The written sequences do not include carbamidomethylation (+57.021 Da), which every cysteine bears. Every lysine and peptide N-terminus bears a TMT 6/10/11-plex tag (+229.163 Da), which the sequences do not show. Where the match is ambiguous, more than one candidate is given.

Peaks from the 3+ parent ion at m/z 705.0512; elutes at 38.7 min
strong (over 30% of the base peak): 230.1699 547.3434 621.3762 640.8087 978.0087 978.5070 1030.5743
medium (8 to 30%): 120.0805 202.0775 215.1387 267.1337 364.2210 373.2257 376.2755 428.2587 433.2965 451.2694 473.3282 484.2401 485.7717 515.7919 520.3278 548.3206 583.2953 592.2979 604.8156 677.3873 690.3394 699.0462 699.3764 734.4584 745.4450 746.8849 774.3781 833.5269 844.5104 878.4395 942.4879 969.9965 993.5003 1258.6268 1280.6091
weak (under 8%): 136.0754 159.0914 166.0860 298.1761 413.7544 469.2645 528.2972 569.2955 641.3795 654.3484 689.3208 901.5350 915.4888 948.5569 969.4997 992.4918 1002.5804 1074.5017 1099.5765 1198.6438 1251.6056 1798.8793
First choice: GQNCLLVEDVITSGK + a sodium ion in place of a proton (+21.982 Da) (site open)
Confidence in the match: 90%
Observed mass: 2112.132 Da
Annotated peaks:
376.28: y1
433.30: y2
520.33: y3
621.38: y4
734.46: y5
833.53: y6
948.56: y7
1099.58: y8
1198.64: y9
689.32: b4
915.49: b6
1280.61: b9
699.05: prec-H2O 3+
699.38: prec-NH3 3+
230.17: tag ion

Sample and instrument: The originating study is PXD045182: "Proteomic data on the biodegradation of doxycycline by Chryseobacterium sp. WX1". Taxonomy: Chryseobacterium sp. P567. Sample conditions: strain: WX1; material: cells; time: 24 h; medium: doxycycline degradation medium. Proteins were digested with trypsin. How were the spectra acquired? On Orbitrap Exploris 480, using HCD.